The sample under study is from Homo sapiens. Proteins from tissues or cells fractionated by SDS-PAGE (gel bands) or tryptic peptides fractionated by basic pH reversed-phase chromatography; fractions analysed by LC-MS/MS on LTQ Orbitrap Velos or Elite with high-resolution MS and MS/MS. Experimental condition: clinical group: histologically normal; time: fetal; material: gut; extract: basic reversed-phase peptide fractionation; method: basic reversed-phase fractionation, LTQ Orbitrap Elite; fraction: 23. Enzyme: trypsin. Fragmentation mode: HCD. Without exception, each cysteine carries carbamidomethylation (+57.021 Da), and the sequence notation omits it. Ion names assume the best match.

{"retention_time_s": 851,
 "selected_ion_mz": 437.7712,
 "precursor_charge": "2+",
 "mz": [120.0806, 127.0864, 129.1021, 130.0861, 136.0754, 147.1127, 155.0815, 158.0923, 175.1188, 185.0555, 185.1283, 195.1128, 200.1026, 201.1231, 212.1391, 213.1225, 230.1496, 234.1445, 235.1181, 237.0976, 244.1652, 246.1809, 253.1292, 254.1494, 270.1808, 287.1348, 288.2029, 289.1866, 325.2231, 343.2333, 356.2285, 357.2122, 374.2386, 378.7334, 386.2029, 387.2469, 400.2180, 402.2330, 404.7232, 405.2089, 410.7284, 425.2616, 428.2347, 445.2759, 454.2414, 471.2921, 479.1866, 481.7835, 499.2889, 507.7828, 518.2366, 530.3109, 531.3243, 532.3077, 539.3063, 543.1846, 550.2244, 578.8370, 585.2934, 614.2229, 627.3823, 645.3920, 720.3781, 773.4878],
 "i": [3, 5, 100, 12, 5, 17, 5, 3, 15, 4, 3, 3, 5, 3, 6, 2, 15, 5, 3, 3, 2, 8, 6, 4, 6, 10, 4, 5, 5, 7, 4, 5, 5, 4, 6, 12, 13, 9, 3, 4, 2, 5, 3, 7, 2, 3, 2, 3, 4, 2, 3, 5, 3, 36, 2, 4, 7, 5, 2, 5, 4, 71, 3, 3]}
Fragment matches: [(147.1127, "y1 +K"), (246.1809, "y2 +V"), (374.2386, "y3 +Q"), (445.2759, "y4 +A"), (532.3077, "y5 +S"), (645.3920, "y6 +L"), (773.4878, "y7 +K"), (387.2469, "y7++"), (230.1496, "b2 +TK"), (343.2333, "b3 +L"), (129.1021, "y1-H2O"), (130.0861, "y1-NH3"), (356.2285, "y3-H2O"), (357.2122, "y3-NH3"), (627.3823, "y6-H2O"), (378.7334, "y7-NH3++"), (212.1391, "b2-H2O"), (213.1225, "b2-NH3"), (325.2231, "b3-H2O"), (200.1026, "int. AQ"), (201.1231, "int. LS"), (287.1348, "int. SAQ"), (386.2029, "int. SAQV"), (400.2180, "int. LSAQ")]
Match: TKLSAQVK (near certain)
Modified residues: none
Chemical formula: C38H71N11O12
Calculated monoisotopic mass: 873.5284 Da
Precursor error: -0.6 ppm
Bonds covered: 7 of 7
Source protein: Villin-1 (VIL1, P09327)
Location: 2-9
Protein's organism: Homo sapiens
Neutral mass: 873.528 Da
Order not shown by the fragments: none